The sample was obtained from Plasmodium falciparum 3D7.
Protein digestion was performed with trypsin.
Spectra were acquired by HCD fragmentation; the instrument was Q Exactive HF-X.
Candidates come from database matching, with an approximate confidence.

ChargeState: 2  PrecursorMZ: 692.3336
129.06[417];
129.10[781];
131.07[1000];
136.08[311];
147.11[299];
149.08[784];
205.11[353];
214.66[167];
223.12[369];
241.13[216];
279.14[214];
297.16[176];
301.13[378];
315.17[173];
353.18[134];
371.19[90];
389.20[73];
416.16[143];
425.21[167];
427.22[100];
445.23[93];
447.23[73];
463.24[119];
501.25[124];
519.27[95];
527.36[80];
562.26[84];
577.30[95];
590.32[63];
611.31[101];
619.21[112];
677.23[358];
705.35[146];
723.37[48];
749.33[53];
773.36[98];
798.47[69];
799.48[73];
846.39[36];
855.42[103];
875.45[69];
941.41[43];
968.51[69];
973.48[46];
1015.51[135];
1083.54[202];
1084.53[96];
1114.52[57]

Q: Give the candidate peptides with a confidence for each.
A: YHDLYGPIYDK - secure

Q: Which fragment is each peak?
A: y1 147.11; y3 425.21; y7 855.42; y8 968.51; y9 1083.54; b2 301.13; b3 416.16; b6 749.33; b7 846.39; y1-H2O 129.10; immonium Y 136.08

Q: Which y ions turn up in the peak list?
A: y1, y3, y7, y8 and y9.

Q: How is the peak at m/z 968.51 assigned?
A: At m/z 968.51: y8, corresponding to the last 8 residues (LYGPIYDK), charge 1+.

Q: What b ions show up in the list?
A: b2, b3, b6 and b7.

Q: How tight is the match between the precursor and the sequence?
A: Theoretical m/z 692.3326; mass error +1.4 ppm.